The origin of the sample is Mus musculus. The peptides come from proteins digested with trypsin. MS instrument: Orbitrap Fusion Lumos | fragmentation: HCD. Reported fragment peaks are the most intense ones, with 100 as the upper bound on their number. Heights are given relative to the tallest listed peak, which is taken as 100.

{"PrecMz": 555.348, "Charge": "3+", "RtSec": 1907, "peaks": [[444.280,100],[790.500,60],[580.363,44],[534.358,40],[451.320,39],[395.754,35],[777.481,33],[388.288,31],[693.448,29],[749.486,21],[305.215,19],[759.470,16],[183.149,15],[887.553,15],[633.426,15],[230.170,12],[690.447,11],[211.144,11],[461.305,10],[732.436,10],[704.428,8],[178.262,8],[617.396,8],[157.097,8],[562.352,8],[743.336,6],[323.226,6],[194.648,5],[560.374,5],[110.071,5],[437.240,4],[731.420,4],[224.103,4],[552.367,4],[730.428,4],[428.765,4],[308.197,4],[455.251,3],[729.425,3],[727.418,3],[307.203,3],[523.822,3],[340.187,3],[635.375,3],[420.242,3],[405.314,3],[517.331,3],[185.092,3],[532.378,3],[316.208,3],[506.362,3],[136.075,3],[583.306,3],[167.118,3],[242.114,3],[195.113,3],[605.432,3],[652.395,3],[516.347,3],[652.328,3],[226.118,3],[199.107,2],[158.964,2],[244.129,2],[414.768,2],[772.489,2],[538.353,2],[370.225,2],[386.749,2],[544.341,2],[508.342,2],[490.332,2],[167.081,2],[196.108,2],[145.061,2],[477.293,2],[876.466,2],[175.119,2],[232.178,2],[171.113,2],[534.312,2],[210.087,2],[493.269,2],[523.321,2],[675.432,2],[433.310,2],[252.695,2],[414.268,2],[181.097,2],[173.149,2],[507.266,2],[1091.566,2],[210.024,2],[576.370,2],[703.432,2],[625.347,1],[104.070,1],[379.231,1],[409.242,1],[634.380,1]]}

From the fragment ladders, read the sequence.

Precursor m/z = 555.348, charge = 3+, neutral mass = 1663.022 Da.

The y series is read from the C-terminus and starts from water plus a proton (19.018):
y1 451.320: +432.302 = K(+304.21)
y2 580.363: +129.043 = E
y3 693.448: +113.085 = L/I
y4 790.500: +97.052 = P
y5 887.553: +97.053 = P
Whole peptide (MH+) minus the last y ion: 776.48 = an unassigned stretch

b ladder, read from the N-terminal end, beginning with a proton (1.007):
b2 534.358: +533.351 = a gap, perhaps K(+304.21) + T
b3 633.426: +99.068 = V
b4 690.447: +57.021 = G
b5 777.481: +87.034 = S

Putting the steps together: [533.351]VGSPPLEK(tmtpro). This is not a full sequence. L stands for leucine or isoleucine, which have the same mass.

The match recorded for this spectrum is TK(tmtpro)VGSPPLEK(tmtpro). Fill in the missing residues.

TK(tmtpro) weighs 533.350, for the gap of 533.351.
Total: 1663.017 Da calculated, 1663.022 Da from the precursor.

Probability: 99%
Peaks accounted for: 145.061 = GS internal, 157.097 = VG internal, 167.081 = SP-18 internal, 167.118 = PP-28 internal, 183.149 = PL-28 internal, 185.092 = SP internal, 195.113 = PP internal, 211.144 = PL internal, 224.103 = GSP-18 internal, 226.118 = VGS-18 internal, 242.114 = GSP internal, 244.129 = VGS internal, 305.215 = tag ion, 308.197 = PPL internal, 340.187 = PLE internal, 386.749 = y(4)-18^2+, 395.754 = y(4)^2+, 428.765 = b(6)-18^2+, 433.310 = y(1)-18, 437.240 = PPLE internal, 444.280 = y(5)^2+, 451.320 = y(1), 477.293 = b(7)-18^2+, 506.362 = a(2), 516.347 = b(2)-18, 517.331 = b(2)-17, 532.378 = K(tmtpro)V internal, 534.358 = b(2), 562.352 = y(2)-18, 580.363 = y(2), 605.432 = a(3), 633.426 = b(3), 675.432 = y(3)-18, 690.447 = b(4), 693.448 = y(3), 749.486 = a(5), 759.470 = b(5)-18, 772.489 = y(4)-18, 777.481 = b(5), 790.500 = y(4), 887.553 = y(5)